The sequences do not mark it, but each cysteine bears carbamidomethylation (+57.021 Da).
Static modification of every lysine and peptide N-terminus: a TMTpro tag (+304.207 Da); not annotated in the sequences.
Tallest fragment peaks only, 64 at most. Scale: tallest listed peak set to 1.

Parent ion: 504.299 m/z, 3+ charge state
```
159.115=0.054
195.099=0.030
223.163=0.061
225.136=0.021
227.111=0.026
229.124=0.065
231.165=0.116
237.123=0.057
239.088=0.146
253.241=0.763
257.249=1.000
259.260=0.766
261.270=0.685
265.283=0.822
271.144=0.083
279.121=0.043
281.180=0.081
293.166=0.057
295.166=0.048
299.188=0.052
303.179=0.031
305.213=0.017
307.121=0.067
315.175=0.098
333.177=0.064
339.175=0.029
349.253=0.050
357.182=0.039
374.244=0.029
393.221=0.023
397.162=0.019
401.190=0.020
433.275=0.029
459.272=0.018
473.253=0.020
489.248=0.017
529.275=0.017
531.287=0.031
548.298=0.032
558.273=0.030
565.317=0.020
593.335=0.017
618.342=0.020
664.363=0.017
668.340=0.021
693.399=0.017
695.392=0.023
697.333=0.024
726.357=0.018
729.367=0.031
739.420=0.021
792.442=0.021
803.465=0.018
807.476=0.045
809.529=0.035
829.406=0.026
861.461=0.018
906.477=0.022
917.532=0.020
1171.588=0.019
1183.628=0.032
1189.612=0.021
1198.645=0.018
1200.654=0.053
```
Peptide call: QDKVEQR
Est. probability: 0.90
Also possible: none
Modifications: only the fixed ones
Intensity explained: 2%
Cleavages seen: 4 of 6
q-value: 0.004
Precursor neutral mass: 1509.875 Da
Order taken from the database: V4-E5, Q6-R7
Peak annotations: y2 (303.18), tag ion (305.21), b1 (433.28), y4 (531.29), b2 (548.30)

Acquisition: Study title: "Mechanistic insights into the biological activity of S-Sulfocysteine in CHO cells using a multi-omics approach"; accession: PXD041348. Species of origin: Cricetulus griseus. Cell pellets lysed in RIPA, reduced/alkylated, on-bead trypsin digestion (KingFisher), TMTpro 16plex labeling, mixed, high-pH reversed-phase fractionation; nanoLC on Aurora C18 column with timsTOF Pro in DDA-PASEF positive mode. Enzyme: trypsin. Instrument: timsTOF Pro.